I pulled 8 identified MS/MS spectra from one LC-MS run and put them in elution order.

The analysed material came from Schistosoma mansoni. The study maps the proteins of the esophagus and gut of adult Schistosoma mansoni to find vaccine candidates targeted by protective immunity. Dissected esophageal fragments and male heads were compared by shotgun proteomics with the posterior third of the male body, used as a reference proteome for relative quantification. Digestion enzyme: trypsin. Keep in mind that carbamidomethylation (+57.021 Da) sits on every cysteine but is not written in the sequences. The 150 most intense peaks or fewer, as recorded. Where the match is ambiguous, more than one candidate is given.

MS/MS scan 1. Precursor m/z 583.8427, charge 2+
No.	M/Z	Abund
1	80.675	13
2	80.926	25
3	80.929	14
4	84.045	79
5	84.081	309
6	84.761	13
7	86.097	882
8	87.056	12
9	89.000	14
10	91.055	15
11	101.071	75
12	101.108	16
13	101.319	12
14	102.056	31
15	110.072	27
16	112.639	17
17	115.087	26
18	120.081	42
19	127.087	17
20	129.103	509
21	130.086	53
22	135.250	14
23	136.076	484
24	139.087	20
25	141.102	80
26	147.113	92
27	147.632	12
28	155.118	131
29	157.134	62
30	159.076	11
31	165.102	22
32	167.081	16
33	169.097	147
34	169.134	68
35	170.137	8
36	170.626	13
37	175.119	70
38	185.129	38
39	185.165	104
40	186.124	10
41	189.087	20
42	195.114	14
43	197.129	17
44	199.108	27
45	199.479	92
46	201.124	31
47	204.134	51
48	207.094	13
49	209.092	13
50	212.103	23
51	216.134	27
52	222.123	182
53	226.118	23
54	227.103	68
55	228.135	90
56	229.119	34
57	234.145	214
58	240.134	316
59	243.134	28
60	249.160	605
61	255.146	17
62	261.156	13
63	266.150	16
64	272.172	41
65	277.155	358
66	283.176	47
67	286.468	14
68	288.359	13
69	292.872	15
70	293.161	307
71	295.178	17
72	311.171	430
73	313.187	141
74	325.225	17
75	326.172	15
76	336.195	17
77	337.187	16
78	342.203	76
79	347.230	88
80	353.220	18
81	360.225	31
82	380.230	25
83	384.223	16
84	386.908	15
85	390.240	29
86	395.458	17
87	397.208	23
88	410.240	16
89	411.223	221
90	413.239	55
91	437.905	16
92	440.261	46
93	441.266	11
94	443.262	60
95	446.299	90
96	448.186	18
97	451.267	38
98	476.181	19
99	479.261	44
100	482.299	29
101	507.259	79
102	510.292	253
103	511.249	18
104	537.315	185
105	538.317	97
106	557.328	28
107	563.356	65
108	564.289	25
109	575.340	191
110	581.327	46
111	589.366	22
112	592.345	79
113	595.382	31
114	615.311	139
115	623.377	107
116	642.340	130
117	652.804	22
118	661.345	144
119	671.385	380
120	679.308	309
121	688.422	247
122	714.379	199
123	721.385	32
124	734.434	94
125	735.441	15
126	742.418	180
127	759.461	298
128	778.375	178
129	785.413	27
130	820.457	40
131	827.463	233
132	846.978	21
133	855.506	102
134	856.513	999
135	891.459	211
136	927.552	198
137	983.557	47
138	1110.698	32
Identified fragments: 147.113 is y(1) +K | 234.145 is y(2) +S | 347.230 is y(3) +I | 446.299 is y(4) +V | 575.340 is y(5) +E | 688.422 is y(6) +I | 759.461 is y(7) +A | 380.230 is y(7)(2+) | 856.513 is y(8) +P | 927.552 is y(9) +A | 240.134 is b(2) +(-17.03)-QK | 311.171 is b(3) +A | 479.261 is b(5) +PA | 592.345 is b(6) +I | 721.385 is b(7) +E | 820.457 is b(8) +V | 129.103 is y(1)-H2O | 130.086 is y(1)-NH3 | 216.134 is y(2)-H2O | 557.328 is y(5)-H2O | 222.123 is b(2)-H2O | 293.161 is b(3)-H2O | 84.045 is a(1) | 283.176 is a(3) | 451.267 is a(5) | 141.102 is int AP-CO | 157.134 is int AI-CO | 169.097 is int AP | 185.129 is int AI | 201.124 is int IS | 229.119 is int EV | 243.134 is int IE | 342.203 is int IEV | 353.220 is int APAI | 411.223 is int PAIE | 413.239 is int AIEV | 510.292 is int PAIEV | 623.377 is int PAIEVI | 84.081 is imm K-NH3 | 86.097 is imm L/I | 101.071 is imm Q | 101.108 is imm K | 102.056 is imm E
Candidate: (-17.03)-QKAPAIEVISK
Certainty: 0.99
Chemical formula: C53H91N13O16
Monoisotopic mass: 1165.6707 Da
Precursor error: +0.1 ppm
Intensity explained: 53%
Protein: Rab GDP dissociation inhibitor (G4VC25)
Probably co-isolated: YIIVGDM(+15.99)GVGK [z=2] - 204.134 is y(2) | 277.155 is b(2) | 360.225 is y(4) | 390.240 is b(3) | 507.259 is y(5) | 679.308 is y(7) | 778.375 is y(8) | 891.459 is y(9)

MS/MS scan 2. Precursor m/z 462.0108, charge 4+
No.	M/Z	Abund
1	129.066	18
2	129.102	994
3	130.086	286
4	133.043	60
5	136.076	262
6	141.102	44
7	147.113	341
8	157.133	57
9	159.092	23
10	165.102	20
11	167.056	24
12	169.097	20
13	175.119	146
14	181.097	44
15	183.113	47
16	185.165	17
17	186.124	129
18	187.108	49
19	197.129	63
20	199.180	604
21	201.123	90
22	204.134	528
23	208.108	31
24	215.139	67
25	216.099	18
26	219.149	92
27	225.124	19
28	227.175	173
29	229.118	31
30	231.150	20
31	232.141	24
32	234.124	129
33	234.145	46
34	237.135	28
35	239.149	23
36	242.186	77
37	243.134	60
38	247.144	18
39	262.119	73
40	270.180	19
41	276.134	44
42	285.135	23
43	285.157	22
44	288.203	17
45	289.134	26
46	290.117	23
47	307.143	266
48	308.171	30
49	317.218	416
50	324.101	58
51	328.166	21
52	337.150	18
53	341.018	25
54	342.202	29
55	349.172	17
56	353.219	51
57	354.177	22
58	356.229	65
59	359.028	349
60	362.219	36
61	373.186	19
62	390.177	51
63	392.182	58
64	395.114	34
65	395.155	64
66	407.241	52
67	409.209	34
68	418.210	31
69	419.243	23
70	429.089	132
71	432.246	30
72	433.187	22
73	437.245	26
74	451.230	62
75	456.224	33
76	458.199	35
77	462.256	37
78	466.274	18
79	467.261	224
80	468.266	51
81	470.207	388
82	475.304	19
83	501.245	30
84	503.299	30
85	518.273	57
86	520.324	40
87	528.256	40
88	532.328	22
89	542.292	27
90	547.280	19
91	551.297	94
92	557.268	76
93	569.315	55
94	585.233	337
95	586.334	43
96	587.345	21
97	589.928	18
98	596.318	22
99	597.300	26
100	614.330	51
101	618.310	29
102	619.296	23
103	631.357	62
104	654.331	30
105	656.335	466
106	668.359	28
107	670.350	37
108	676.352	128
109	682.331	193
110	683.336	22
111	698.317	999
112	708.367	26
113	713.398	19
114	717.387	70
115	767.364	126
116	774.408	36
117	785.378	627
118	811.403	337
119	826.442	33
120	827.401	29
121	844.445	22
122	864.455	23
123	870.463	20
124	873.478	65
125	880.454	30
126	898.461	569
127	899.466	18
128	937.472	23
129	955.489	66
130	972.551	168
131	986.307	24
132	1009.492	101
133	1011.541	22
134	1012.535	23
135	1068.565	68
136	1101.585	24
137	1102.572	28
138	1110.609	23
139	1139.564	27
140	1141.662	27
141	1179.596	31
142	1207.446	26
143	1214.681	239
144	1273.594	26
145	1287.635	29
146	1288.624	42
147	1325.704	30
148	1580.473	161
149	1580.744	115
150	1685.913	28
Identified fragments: 147.113 is y(1) +K | 204.134 is y(2) +G | 317.218 is y(3) +I | 432.246 is y(4) +D | 618.310 is y(6) +GE | 774.408 is y(7) +R | 1101.585 is y(10) +EVV | 551.297 is y(10)(2+) | 1214.681 is y(11) +L | 242.186 is b(2) +IK | 356.229 is b(3) +N | 503.299 is b(4) +F | 631.357 is b(5) +Q | 873.478 is b(7) +LE | 437.245 is b(7)(2+) | 972.551 is b(8) +V | 129.102 is y(1)-H2O | 130.086 is y(1)-NH3 | 186.124 is y(2)-H2O | 187.108 is y(2)-NH3 | 542.292 is y(10)-H2O(2+) | 1325.704 is y(12)-NH3 | 614.330 is b(5)-NH3 | 475.304 is a(4)
Candidate: IKNFQLEVVRGEDIGK
Certainty: 0.99
Chemical formula: C82H137N23O25
Monoisotopic mass: 1844.0156 Da
Precursor error: -0.8 ppm
Intensity explained: 27%

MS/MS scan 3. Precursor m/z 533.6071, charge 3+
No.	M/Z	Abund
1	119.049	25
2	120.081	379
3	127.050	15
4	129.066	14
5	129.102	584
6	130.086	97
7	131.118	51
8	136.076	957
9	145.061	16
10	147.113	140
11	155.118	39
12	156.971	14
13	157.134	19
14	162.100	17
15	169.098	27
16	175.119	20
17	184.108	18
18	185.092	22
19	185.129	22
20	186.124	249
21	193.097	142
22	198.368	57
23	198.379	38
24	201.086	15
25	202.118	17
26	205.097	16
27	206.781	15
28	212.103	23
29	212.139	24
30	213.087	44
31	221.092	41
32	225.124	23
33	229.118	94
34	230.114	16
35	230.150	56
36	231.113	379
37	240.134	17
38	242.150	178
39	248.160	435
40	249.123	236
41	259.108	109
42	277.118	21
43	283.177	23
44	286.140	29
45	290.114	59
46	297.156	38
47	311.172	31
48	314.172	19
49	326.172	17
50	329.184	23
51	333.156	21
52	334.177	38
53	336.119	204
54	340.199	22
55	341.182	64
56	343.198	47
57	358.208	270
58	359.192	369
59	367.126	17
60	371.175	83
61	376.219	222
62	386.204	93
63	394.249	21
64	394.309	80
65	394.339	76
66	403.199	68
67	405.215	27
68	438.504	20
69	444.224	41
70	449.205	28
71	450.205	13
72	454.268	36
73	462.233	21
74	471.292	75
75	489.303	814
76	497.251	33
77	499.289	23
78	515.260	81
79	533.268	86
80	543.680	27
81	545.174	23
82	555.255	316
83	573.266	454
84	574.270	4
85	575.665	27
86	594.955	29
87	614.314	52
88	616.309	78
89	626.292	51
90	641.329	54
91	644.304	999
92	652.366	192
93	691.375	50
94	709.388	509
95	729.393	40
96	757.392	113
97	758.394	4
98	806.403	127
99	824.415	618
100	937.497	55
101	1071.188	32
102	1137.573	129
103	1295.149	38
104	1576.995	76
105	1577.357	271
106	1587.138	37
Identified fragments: 147.113 is y(1) +K | 248.160 is y(2) +T | 376.219 is y(3) +Q | 489.303 is y(4) +L | 652.366 is y(5) +Y | 709.388 is y(6) +G | 824.415 is y(7) +D | 937.497 is y(8) +L | 1137.573 is y(10) +EA | 277.118 is b(2) +EF | 462.233 is b(4) +GK | 129.102 is y(1)-H2O | 130.086 is y(1)-NH3 | 230.150 is y(2)-H2O | 358.208 is y(3)-H2O | 359.192 is y(3)-NH3 | 471.292 is y(4)-H2O | 691.375 is y(6)-H2O | 806.403 is y(7)-H2O | 259.108 is b(2)-H2O | 444.224 is b(4)-H2O | 573.266 is b(5)-H2O | 644.304 is b(6)-H2O | 757.392 is b(7)-H2O | 249.123 is a(2) | 157.134 is int AL-CO | 185.129 is int AL | 186.124 is int GK | 193.097 is int GY-CO | 201.086 is int EA | 202.118 is int QT-CO | 205.097 is int FG | 212.103 is int QT-H2O | 221.092 is int GY | 229.118 is int LD | 230.114 is int QT | 242.150 is int LQ | 286.140 is int LDG | 311.172 is int KEA-H2O | 314.172 is int EAL | 329.184 is int KEA | 334.177 is int GYL | 336.119 is int DGY | 343.198 is int LQT | 386.204 is int GKEA | 405.215 is int YLQ | 449.205 is int LDGY | 120.081 is imm F | 136.076 is imm Y | 450.205 is int LDGY+i | 574.270 is b(5)-H2O+i | 758.394 is b(7)-H2O+i
Candidate: EFGKEALDGYLQTK
Certainty: 0.99
Chemical formula: C72H111N17O24
Monoisotopic mass: 1597.7988 Da
Precursor error: +0.4 ppm
Intensity explained: 77%

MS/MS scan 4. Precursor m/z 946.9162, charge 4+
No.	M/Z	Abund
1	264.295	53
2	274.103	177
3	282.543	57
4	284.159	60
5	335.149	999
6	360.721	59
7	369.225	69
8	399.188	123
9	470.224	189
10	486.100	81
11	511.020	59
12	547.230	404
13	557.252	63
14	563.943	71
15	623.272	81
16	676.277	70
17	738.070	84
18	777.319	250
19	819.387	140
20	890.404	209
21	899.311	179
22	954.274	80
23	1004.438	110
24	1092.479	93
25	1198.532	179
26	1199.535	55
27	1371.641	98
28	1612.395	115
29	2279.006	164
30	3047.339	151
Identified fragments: 335.149 is y(2) +CR | 547.230 is y(4) +PD | 676.277 is y(5) +E | 777.319 is y(6) +T | 890.404 is y(7) +L | 1004.438 is y(8) +N | 1198.532 is y(10) +GH | 274.103 is b(3) +SGE | 470.224 is b(5) +PV | 557.252 is b(6) +S | 1092.479 is b(11) | 284.159 is int PVS | 399.188 is int PVSD | 1199.535 is y(10)+i
Candidate: SGEPVSDASYVFLNGQSTM(+15.99)NDSHFGHNLTEPDCR
Certainty: 0.90
Chemical formula: C158H234N46O59S2
Monoisotopic mass: 3783.6166 Da
Precursor error: +5.0 ppm
Intensity explained: 66%
Protein: Clathrin light chain (G4VKR5)

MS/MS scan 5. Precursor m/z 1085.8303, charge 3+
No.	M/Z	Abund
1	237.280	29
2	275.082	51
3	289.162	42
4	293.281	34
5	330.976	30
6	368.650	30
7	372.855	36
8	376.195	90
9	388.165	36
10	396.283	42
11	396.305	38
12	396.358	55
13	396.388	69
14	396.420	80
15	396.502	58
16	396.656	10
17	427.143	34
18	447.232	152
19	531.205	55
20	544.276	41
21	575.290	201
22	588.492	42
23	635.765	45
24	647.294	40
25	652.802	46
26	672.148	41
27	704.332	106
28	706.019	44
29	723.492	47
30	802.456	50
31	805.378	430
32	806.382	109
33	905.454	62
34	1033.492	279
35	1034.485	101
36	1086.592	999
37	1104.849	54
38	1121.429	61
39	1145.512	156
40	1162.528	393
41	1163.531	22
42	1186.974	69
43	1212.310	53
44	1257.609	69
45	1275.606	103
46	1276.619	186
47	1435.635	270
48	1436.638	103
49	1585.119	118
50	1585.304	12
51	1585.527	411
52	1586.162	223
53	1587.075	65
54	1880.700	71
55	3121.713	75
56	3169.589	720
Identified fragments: 289.162 is y(2) +NR | 376.195 is y(3) +S | 447.232 is y(4) +A | 575.290 is y(5) +Q | 704.332 is y(6) +E | 805.378 is y(7) +T | 1033.492 is y(9) +EV | 1162.528 is y(10) +E | 1275.606 is y(11) +L | 1435.635 is y(12) +C | 1145.512 is y(10)-NH3 | 1257.609 is y(11)-H2O | 531.205 is b(6)-H2O | 275.082 is int CN | 388.165 is int CNL | 806.382 is y(7)+i | 1163.531 is y(10)+i | 1436.638 is y(12)+i
Candidate: GTDSSTVQNTELVTCNLCLEEVTEQASNR
Certainty: 0.90
Chemical formula: C129H215N39O55S2
Monoisotopic mass: 3254.4667 Da
Precursor error: +0.7 ppm
Intensity explained: 39%
Protein: E3 ubiquitin-protein ligase (A0A5K4FDD6)

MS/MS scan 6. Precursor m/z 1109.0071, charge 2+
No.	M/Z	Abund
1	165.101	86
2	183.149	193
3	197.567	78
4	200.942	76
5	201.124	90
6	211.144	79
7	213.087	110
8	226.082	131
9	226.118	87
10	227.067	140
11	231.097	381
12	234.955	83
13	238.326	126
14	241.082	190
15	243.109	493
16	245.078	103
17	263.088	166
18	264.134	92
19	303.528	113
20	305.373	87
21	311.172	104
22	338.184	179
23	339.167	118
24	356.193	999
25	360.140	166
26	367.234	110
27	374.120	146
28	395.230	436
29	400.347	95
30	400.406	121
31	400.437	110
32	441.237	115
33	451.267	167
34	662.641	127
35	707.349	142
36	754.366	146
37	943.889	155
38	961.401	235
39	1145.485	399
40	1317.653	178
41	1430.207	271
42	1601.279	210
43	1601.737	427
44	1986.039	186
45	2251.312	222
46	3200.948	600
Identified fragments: 263.088 is y(2) +DE | 961.401 is y(8) | 1145.485 is y(10) +PS | 243.109 is b(2) +QN | 356.193 is b(3) +I | 245.078 is y(2)-H2O | 374.120 is y(3)-H2O | 226.082 is b(2)-NH3 | 338.184 is b(3)-H2O | 339.167 is b(3)-NH3 | 451.267 is b(4)-H2O | 360.140 is int TEE | 395.230 is int LPSP | 441.237 is int PITE
Candidate: QNIISWGCLPSPITEEEDE
Certainty: 0.90
Chemical formula: C95H145N23O36S
Monoisotopic mass: 2215.9943 Da
Precursor error: +2.4 ppm
Intensity explained: 42%

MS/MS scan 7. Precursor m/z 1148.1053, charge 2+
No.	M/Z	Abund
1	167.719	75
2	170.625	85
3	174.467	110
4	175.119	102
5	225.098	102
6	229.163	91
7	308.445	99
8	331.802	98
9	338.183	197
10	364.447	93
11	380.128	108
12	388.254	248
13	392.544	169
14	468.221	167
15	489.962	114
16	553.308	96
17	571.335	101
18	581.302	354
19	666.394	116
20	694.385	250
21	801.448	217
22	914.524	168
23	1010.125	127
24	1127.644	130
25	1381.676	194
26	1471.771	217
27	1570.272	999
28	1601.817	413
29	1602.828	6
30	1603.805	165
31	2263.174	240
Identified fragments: 388.254 is y(4) | 801.448 is y(8) | 914.524 is y(9) +L | 1127.644 is y(11) +NV | 1601.817 is y(15) | 468.221 is b(4) | 581.302 is b(5) +L | 694.385 is b(6) +I | 1381.676 is b(12) | 553.308 is a(5) | 666.394 is a(6) | 338.183 is int SHL | 1602.828 is y(15)+i
Candidate: DKSHLIMEVDNVLGQLDGALK
Certainty: 0.90
Chemical formula: C99H167N27O33S
Monoisotopic mass: 2294.1940 Da
Precursor error: +0.9 ppm
Intensity explained: 45%

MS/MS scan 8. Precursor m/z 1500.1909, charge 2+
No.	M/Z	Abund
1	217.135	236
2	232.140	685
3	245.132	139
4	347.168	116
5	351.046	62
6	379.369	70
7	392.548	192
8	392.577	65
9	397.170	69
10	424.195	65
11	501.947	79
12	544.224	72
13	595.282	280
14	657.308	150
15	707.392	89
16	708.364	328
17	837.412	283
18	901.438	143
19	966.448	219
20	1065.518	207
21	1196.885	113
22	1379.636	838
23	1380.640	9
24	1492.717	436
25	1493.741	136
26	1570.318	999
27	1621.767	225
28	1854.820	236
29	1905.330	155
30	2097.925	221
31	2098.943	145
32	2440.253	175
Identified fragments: 232.140 is y(2) +GR | 347.168 is y(3) +D | 595.282 is y(5) +TF | 708.364 is y(6) +L | 837.412 is y(7) +E | 966.448 is y(8) +E | 1065.518 is y(9) +V | 1379.636 is y(12) +GQE | 1492.717 is y(13) +L | 1621.767 is y(14) +E | 245.132 is b(2) +MI | 901.438 is b(8) | 217.135 is a(2) | 1380.640 is y(12)+i
Candidate: MIIGDEELDQSFELGQEVEELTFDGR
Certainty: 0.90
Chemical formula: C129H199N31O49S
Monoisotopic mass: 2998.3754 Da
Precursor error: -2.7 ppm
Intensity explained: 57%